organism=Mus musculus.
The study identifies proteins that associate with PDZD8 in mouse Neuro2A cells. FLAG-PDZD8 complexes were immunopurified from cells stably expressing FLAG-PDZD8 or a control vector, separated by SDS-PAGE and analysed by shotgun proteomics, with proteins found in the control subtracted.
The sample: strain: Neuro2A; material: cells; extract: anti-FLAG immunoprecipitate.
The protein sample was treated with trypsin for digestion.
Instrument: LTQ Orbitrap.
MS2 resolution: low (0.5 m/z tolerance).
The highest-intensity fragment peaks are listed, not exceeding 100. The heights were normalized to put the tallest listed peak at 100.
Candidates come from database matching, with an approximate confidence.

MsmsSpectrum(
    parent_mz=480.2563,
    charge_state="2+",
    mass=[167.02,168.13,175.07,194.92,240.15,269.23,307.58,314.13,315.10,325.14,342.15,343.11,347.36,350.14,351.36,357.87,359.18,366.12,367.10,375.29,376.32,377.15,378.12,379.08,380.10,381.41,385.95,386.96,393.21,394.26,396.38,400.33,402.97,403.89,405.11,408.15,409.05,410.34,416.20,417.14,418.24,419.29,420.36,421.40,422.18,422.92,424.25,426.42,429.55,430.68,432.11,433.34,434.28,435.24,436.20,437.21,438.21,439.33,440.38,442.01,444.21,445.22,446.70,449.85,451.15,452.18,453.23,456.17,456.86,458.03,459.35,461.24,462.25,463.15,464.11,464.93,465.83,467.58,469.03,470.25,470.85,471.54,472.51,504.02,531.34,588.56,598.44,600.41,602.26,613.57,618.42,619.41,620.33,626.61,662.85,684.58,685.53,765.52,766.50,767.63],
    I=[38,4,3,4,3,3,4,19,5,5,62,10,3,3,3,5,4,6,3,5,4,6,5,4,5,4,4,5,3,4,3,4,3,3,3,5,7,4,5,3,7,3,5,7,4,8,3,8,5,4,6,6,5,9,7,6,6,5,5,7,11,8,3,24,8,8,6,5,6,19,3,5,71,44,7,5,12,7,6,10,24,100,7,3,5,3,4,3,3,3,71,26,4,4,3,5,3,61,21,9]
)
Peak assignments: 347.36 is y3 +ATR, 531.34 is y5 +LA, 618.42 is y6 +S, 765.52 is y7 +F, 342.15 is b2 +[Carbamidomethyl]-HF, 167.02 is a1, 314.13 is a2, 471.54 is precursor-H2O²⁺, 619.41 is y6 M+1, 766.50 is y7 M+1
Rank 1: [Carbamidomethyl]-HFSLAATR
Certainty: 75%
Alternatives: H[Carbamidomethyl]FSLAATR - 15%
Protein: Tropomodulin-3 (Tmod3, Q9JHJ0)
Location: 231-238
Taxon: Mus musculus
Precursor neutral mass: 958.498 Da